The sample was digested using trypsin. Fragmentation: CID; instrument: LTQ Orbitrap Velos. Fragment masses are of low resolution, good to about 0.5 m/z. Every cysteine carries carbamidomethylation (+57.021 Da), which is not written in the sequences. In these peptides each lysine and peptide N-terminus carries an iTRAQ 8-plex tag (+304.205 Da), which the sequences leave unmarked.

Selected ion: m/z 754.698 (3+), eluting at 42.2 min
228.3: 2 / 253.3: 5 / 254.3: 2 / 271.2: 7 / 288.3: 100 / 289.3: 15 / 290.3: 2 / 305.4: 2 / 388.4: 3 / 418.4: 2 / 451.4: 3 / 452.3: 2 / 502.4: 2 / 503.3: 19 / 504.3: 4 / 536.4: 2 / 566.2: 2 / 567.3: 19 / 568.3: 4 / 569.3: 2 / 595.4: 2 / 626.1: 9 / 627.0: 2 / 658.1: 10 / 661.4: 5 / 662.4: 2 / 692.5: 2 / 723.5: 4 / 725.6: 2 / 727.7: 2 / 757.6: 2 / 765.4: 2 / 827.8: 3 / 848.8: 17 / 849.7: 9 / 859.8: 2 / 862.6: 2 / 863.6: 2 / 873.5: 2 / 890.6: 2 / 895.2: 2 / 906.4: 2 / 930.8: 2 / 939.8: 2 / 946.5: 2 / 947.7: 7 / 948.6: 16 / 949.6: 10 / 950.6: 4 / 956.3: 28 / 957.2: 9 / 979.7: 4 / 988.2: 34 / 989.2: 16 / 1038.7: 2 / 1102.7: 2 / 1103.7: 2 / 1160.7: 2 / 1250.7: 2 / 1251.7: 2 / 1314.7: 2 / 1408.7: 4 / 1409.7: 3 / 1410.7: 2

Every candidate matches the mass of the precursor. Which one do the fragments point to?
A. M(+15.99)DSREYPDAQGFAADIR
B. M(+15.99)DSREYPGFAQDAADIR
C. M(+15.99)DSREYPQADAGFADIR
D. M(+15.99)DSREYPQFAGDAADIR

(A)
Number of matched b and y ions: 17 for A, 13 for B, 12 for C and 12 for D.

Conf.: 0.99
Assigned peaks: y2 at 288.3; b15(2+) at 988.2; b2 at 567.3; y15(2+) at 848.8; y9 at 948.6; y9+i at 949.6; b8(2+) at 658.1; y2-NH3 at 271.2; b2+i at 568.3; b12(2+) at 859.8; b6 at 1102.7; b10(2+) at 757.6; y6 at 692.5; b8 at 1314.7; y11 at 1160.7